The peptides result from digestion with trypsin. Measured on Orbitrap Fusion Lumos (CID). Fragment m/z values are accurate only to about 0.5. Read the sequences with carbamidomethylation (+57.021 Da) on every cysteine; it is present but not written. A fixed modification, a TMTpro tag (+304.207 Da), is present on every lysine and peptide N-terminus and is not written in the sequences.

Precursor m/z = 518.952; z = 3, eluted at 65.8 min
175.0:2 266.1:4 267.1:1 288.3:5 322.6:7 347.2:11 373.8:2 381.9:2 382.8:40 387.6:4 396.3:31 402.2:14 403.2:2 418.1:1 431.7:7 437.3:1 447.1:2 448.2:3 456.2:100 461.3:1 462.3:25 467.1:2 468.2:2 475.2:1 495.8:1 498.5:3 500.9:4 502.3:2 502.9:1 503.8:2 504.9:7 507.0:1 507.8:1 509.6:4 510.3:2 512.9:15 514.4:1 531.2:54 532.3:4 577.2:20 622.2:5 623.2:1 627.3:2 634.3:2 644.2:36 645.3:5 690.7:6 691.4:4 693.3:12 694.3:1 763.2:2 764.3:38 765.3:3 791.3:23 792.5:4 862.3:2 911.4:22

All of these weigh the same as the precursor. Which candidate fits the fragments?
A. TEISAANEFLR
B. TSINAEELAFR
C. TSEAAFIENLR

It is C, TSEAAFIENLR.

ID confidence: confident
Annotation:
456.2,b6²⁺
531.2,y4
382.8,b5²⁺
764.3,b5
644.2,y5
396.3,y6²⁺
791.3,y6
911.4,b6
577.2,b8²⁺
402.2,y3
693.3,b4
347.2,b4²⁺
322.6,y5²⁺
431.7,y7²⁺
288.3,y2
622.2,b3
645.3,y5 isotope
532.3,y4 isotope
792.5,y6 isotope
266.1,y4²⁺
765.3,b5 isotope
403.2,y3 isotope
503.8,b7-H2O²⁺
634.3,b9²⁺
862.3,y7
467.1,y8²⁺
627.3,y5-NH3
694.3,b4 isotope
623.2,b3 isotope